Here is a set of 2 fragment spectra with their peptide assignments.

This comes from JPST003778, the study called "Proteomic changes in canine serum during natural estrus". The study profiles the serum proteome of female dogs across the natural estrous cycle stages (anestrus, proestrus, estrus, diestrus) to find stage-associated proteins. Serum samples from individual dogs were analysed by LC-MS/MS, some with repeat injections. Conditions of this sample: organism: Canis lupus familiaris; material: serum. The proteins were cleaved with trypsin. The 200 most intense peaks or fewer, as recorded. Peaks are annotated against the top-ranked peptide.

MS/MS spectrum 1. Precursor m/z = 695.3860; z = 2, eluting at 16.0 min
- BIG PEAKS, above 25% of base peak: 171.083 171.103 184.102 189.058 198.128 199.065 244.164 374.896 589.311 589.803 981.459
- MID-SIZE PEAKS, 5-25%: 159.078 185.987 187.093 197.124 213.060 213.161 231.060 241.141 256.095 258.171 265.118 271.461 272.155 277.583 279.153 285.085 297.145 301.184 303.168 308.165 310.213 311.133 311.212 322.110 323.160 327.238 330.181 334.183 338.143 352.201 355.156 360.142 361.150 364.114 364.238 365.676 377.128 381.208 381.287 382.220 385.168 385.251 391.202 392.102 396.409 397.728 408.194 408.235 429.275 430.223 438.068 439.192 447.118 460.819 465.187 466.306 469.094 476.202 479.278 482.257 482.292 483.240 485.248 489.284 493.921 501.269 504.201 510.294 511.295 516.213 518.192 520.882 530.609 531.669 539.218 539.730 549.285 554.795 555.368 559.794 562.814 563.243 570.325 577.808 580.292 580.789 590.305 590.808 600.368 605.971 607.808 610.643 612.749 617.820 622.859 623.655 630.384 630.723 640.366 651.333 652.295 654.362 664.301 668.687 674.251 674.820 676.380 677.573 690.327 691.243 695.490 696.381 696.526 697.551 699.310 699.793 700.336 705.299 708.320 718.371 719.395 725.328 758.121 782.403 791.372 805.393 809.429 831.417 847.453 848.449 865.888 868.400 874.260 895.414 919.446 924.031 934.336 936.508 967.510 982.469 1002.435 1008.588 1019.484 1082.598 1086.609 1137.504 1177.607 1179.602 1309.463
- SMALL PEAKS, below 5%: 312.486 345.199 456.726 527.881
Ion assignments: 213.161 (b2), 244.164 (y2), 310.213 (b3), 391.202 (y3), 580.292 (y10-18(2+)), 580.789 (y10-17(2+)), 589.311 (y10(2+)), 868.400 (y7), 981.459 (y8), 982.469 (y8 M+1), 1082.598 (b10-64), 1177.607 (y10)
Possible peptides:
  LVPVLAENYM(ox)PK (90%)
Mods: oxidation on M10; Elemental formula: C64H104N14O18S; Share of listed intensity explained: 10%; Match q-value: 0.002

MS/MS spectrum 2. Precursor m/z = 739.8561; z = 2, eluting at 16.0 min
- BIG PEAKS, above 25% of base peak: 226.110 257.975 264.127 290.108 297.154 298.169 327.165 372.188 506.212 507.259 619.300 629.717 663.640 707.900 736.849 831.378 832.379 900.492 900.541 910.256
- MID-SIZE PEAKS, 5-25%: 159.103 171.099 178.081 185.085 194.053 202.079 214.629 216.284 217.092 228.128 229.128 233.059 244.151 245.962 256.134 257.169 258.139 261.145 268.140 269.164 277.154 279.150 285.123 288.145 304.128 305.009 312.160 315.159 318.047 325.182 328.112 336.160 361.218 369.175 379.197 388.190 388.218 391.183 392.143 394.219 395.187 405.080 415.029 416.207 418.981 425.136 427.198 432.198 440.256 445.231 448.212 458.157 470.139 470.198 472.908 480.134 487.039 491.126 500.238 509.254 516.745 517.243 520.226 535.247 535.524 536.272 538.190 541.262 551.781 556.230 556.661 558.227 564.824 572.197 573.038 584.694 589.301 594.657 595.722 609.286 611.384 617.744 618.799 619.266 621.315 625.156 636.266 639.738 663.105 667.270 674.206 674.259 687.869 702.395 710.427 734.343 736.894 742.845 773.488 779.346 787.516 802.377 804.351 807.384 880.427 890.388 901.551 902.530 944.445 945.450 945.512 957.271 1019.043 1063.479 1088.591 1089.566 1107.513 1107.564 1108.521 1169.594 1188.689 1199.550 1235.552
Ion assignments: 372.188 (b4), 391.183 (y3), 506.212 (y4), 507.259 (a5), 535.247 (b5), 609.286 (y10-18(2+)), 619.300 (y5), 831.378 (y7), 832.379 (y7 M+1), 944.445 (y8), 945.450 (y8 M+1), 1107.513 (y9)
Possible peptides:
  GSVQYLPDLDDEK (90%)
Mods: none; Elemental formula: C64H99N15O25; Share of listed intensity explained: 15%; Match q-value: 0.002